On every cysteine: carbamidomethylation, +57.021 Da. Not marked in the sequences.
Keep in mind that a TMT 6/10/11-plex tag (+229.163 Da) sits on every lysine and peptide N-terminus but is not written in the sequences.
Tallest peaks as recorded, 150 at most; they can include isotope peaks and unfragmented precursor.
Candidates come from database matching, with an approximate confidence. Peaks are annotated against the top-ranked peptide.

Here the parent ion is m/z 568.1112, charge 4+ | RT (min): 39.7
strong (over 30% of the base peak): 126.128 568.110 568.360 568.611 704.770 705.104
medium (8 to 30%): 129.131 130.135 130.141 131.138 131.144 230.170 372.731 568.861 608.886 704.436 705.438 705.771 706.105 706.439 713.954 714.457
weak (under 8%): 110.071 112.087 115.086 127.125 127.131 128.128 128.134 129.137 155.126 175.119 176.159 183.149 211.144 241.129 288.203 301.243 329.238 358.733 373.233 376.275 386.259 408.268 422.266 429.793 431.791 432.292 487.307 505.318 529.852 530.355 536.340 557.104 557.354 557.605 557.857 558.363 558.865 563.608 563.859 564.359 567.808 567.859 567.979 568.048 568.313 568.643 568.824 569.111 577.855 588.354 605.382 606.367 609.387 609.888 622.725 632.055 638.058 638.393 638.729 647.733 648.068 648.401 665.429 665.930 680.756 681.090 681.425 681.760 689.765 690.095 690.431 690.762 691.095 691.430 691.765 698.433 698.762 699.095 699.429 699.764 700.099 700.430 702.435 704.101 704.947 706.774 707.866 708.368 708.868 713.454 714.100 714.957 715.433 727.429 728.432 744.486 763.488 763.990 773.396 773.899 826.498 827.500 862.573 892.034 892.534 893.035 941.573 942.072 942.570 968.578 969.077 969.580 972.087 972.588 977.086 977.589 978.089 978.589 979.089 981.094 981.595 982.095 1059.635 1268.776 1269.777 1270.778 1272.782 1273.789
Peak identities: 376.275 is y1 +K, 505.318 is y2 +E, 862.573 is y3 +K, 431.791 is y3++, 529.852 is y5++ +PV, 558.363 is y6++ +G, 608.886 is y7++ +T, 665.429 is y8++ +L, 713.954 is y9++ +P, 763.488 is y10++ +V, 647.733 is y14+++, 329.238 is b1 +V, 386.259 is b2 +G, 487.307 is b3 +T, 588.354 is b4 +T, 372.731 is b5++ +R, 422.266 is b6++ +V, 577.855 is b9++ +PLT, 606.367 is b10++ +G, 632.055 is b14+++, 704.947 is y9-H2O++, 727.429 is b5-NH3, 826.498 is b6-NH3, 301.243 is a1, 563.608 is parent-H2O++++, 563.859 is parent-NH3++++, 568.110 is parent++++, 183.149 is int PL-CO, 211.144 is int PL, 112.087 is immonium R-NH3, 230.170 is whole tag, 126.128 is reporter, 127.125 is reporter, 127.131 is reporter, 128.128 is reporter, 128.134 is reporter, 129.131 is reporter, 129.137 is reporter, 130.135 is reporter, 130.141 is reporter, 131.138 is reporter, 131.144 is reporter, 373.233 is b5++ M+1, 432.292 is y3++ M+1, 530.355 is y5++ M+1, 558.865 is y6++ M+1, 568.360 is parent++++ M+1, 568.611 is parent++++ M+2, 568.861 is parent++++ M+3, 609.387 is y7++ M+1, 609.888 is y7++ M+2, 648.068 is y14+++ M+1, 648.401 is y14+++ M+2, 665.930 is y8++ M+1, 714.457 is y9++ M+1, 714.957 is y9++ M+2, 728.432 is b5-NH3 M+1, 763.990 is y10++ M+1, 827.500 is b6-NH3 M+1
First choice: VGTTRVPLTGPVKEK (prob. 99%)
Elemental formula: C94[13C]12H184N23[15N]3O27; Error: +0.8 ppm; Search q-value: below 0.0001; Protein's organism: Mus musculus

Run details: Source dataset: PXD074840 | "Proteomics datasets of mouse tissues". Sample origin: Mus musculus. Recorded for this sample: strain: C57BL/6N; sex: male and female mixed in TMT set. Enzymatic digestion was performed using trypsin. Run on Orbitrap Exploris 240, fragmented with HCD.